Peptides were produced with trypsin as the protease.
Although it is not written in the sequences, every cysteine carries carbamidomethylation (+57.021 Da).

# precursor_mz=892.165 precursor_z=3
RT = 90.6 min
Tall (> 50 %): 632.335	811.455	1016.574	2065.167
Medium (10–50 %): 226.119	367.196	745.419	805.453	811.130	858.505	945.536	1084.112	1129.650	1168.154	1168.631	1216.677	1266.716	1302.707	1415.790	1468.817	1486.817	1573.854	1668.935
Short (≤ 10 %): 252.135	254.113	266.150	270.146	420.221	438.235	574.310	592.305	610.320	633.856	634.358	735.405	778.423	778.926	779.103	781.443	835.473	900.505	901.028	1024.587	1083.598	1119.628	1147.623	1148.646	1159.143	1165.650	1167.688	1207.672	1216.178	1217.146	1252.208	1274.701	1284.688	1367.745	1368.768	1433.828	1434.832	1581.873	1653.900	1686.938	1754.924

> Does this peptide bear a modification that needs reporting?
No, there is none to report.

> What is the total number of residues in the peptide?
27 residues in total.

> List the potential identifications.
ATAPPATPLTTALTTHLASLLPSSVSR
Probability: 99%

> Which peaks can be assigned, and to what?
226.119: b3-H2O
252.135: internal TAP-H2O
266.150: internal APP
270.146: internal TAP
367.196: internal TAPP
420.221: b5-H2O
438.235: b5
592.305: b7-H2O
610.320: b7
632.335: y6
633.856: y12 2+
745.419: y7
858.505: y8
945.536: y9
1016.574: y10
1083.598: y21 2+
1129.650: y11
1159.143: y23-NH3 2+
1207.672: y24-NH3 2+
1216.178: y24 2+
1266.716: y12
1468.817: y14
2065.167: y20

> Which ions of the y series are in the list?
y6, y7, y8, y9, y10, y11, y12, y14, y20, y21 and y24.

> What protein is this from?
fructose-bisphosphatase (SMACR_01121, A0A8S8ZS63), residues 9 to 35.